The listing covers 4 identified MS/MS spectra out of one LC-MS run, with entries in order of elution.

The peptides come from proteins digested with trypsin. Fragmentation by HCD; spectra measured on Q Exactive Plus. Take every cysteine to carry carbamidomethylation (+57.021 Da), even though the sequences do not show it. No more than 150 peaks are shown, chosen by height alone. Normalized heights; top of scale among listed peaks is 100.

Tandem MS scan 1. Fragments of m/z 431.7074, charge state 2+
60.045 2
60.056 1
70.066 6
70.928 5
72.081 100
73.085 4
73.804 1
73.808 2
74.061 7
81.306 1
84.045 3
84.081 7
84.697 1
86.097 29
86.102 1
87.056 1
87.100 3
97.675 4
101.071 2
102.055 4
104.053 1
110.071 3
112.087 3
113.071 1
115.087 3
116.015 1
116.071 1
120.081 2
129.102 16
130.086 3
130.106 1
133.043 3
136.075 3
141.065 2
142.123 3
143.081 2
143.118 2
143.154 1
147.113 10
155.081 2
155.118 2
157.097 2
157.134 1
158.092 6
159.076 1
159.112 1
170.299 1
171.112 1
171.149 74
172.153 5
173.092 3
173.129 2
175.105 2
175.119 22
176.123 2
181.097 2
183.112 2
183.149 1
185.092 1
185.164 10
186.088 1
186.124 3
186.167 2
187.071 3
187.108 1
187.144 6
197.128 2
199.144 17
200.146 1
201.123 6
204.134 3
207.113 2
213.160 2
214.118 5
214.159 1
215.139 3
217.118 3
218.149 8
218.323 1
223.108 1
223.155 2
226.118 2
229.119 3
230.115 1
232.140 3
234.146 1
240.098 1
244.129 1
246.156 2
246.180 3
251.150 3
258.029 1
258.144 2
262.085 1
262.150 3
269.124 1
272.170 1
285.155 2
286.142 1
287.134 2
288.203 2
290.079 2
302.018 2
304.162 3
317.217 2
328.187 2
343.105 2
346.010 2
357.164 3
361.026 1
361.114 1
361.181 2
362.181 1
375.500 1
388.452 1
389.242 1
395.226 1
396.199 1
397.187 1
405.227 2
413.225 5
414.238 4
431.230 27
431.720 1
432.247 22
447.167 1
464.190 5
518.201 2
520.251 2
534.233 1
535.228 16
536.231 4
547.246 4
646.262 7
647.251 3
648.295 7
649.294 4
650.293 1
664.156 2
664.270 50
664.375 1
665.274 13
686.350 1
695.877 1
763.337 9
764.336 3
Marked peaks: 72.08 is immonium V; 73.09 is immonium V M+1; 84.05 is immonium E-18; 102.06 is immonium E; 112.09 is immonium R-17; 133.04 is immonium C(cam); 158.09 is y1-17; 171.15 is a2; 172.15 is a2 M+1; 175.12 is y1; 176.12 is y1 M+1; 199.14 is b2; 200.15 is b2 M+1; 201.12 is int. VE-28; 229.12 is int. VE; 262.09 is int. CE-28; 287.13 is y2-17; 290.08 is int. CE; 304.16 is y2; 328.19 is b3; 343.11 is int. EAC-18; 361.11 is int. EAC; 447.17 is y3-17; 464.19 is y3; 518.20 is y4-17; 535.23 is y4; 536.23 is y4 M+1; 646.26 is y5-18; 647.25 is y5-17; 664.27 is y5; 665.27 is y5 M+1; 763.34 is y6; 764.34 is y6 M+1
Suggested sequence: VVEACER
Probability correct: 95%
PTMs: only the fixed ones
Monoisotopic mass: 861.4015 Da
Matched intensity: 52%
Precursor neutral mass: 861.400 Da
Residues the ladder does not order: none

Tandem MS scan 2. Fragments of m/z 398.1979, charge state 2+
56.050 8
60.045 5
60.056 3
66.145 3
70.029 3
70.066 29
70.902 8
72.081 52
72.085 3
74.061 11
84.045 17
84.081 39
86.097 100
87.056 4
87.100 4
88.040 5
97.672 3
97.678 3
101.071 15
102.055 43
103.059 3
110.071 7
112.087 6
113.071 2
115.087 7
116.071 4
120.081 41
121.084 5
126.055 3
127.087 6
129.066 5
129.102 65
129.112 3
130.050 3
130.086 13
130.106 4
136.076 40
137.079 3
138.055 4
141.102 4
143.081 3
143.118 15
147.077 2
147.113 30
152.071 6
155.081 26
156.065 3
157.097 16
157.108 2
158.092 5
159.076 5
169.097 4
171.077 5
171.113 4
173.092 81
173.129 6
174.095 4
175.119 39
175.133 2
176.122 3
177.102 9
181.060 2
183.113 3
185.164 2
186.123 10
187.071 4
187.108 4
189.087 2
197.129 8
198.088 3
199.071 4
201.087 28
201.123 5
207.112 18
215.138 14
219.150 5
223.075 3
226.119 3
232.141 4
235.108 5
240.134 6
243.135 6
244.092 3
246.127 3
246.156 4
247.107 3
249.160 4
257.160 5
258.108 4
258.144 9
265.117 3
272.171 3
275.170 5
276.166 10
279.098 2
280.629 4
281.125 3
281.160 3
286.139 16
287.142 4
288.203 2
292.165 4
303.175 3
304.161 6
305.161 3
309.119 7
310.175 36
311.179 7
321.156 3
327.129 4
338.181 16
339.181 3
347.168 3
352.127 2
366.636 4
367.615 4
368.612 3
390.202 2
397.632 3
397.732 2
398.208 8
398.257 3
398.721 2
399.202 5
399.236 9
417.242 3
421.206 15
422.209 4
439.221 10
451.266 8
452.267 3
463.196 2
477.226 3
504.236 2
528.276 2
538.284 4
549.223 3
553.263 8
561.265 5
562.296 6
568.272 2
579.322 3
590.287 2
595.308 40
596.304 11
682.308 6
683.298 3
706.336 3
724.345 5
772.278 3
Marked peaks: 72.08 is immonium V; 84.05 is immonium E-18; 84.08 is immonium K-17; 102.06 is immonium E; 103.06 is immonium E M+1; 129.10 is y1-18; 130.09 is y1-17; 136.08 is immonium Y; 137.08 is immonium Y M+1; 147.11 is y1; 173.09 is a2; 174.10 is a2 M+1; 201.09 is b2; 258.11 is b3; 286.14 is int. EGV; 287.14 is int. EGV M+1; 292.17 is y2-18; 310.18 is y2; 311.18 is y2 M+1; 421.21 is y3-18; 422.21 is y3-18 M+1; 439.22 is y3; 538.28 is y4; 595.31 is y5; 706.34 is y6-18; 724.35 is y6
Suggested sequence: AEGVEYK
Probability correct: 95%
PTMs: none
Monoisotopic mass: 794.3810 Da
Matched intensity: 41%
Precursor neutral mass: 794.381 Da
Residues the ladder does not order: none

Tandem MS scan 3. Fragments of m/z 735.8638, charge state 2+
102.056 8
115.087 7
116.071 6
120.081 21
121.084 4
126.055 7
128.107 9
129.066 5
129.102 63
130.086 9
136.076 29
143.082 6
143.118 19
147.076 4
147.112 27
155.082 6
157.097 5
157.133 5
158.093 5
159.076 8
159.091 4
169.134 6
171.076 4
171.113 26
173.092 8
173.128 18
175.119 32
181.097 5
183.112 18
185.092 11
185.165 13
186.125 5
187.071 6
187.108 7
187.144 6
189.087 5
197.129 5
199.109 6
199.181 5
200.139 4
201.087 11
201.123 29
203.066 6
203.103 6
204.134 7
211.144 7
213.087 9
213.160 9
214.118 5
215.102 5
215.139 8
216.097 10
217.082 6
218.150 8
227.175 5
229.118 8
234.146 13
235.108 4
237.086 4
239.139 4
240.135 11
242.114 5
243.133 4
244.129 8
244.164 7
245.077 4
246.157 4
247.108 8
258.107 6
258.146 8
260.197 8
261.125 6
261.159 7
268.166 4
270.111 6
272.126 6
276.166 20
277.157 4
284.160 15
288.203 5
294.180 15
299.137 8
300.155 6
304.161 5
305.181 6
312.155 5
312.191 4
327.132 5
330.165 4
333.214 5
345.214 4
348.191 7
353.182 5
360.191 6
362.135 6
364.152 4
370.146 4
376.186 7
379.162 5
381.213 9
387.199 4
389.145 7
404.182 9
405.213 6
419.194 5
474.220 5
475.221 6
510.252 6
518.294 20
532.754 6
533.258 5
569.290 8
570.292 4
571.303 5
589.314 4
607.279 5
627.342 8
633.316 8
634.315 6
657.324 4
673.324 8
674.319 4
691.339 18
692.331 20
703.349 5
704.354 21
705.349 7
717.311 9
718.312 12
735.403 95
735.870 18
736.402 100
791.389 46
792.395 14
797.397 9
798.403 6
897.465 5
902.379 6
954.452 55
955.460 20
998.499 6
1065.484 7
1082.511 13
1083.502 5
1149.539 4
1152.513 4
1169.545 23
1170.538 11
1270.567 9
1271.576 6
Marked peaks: 102.06 is immonium E; 136.08 is immonium Y; 158.09 is y1-17; 173.13 is a2; 175.12 is y1; 183.11 is b2-18; 201.12 is b2; 276.17 is y2; 284.16 is b3-18; 300.16 is int. ADL; 379.16 is int. SQY; 387.20 is y3-18; 405.21 is y3; 518.29 is y4; 532.75 is y9-18^2; 533.26 is y9-18^2 M+1; 633.32 is y5; 634.32 is y5 M+1; 704.35 is y6; 791.39 is y7; 792.40 is y7 M+1; 954.45 is y8; 955.46 is y8 M+1; 1065.48 is y9-17; 1082.51 is y9; 1152.51 is y10-17; 1169.55 is y10
Suggested sequence: VTTSQYSADLETR
Probability correct: 90%
PTMs: none
Monoisotopic mass: 1469.6998 Da
Matched intensity: 28%
Precursor neutral mass: 1469.713 Da
Residues the ladder does not order: V1-T2

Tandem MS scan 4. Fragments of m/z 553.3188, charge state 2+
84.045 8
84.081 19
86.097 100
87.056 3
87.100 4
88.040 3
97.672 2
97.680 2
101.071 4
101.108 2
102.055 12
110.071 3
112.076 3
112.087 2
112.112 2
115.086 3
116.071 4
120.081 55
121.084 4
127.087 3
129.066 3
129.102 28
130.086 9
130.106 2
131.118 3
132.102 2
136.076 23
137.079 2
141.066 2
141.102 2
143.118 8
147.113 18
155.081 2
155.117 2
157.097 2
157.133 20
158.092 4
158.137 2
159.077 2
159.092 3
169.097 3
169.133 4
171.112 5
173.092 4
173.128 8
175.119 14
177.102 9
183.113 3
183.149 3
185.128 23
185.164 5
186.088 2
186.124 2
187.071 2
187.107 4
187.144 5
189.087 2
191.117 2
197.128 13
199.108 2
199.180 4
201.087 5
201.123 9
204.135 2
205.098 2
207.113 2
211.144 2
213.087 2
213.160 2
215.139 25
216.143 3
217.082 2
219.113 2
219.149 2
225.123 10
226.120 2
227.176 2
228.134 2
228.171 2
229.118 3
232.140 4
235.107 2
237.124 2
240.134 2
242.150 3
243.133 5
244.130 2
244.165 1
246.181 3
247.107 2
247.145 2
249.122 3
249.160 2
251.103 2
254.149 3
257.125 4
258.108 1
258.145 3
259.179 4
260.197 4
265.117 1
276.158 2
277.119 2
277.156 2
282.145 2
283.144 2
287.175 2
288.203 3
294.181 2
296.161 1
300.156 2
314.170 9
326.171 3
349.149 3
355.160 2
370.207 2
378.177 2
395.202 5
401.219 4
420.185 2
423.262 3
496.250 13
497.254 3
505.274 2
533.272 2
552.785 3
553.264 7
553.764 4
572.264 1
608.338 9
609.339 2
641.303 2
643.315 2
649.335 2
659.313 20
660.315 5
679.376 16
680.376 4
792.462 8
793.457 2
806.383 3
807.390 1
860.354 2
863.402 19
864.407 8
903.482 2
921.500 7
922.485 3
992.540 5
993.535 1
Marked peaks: 84.05 is immonium E-18; 84.08 is immonium K-17; 86.10 is immonium L/I; 87.10 is immonium L/I M+1; 101.07 is immonium Q; 101.11 is immonium K; 102.06 is immonium E; 129.10 is y1-18; 130.09 is y1-17; 130.11 is y1-18 M+1; 136.08 is immonium Y; 137.08 is immonium Y M+1; 147.11 is y1; 157.13 is a2; 158.14 is a2 M+1; 185.13 is b2; 242.15 is int. IAG; 257.13 is int. AGQ; 260.20 is y2; 296.16 is b3-18; 314.17 is b3; 349.15 is int. GQY; 370.21 is int. IAGQ; 420.19 is int. AGQY; 423.26 is y3; 608.34 is y5; 609.34 is y5 M+1; 679.38 is y6; 680.38 is y6 M+1; 792.46 is y7; 921.50 is y8; 992.54 is y9; 993.54 is y9 M+1
Suggested sequence: LAEIAGQYLK
Probability correct: 95%
PTMs: none
Monoisotopic mass: 1104.6179 Da
Matched intensity: 43%
Precursor neutral mass: 1104.623 Da
Residues the ladder does not order: G6-Q7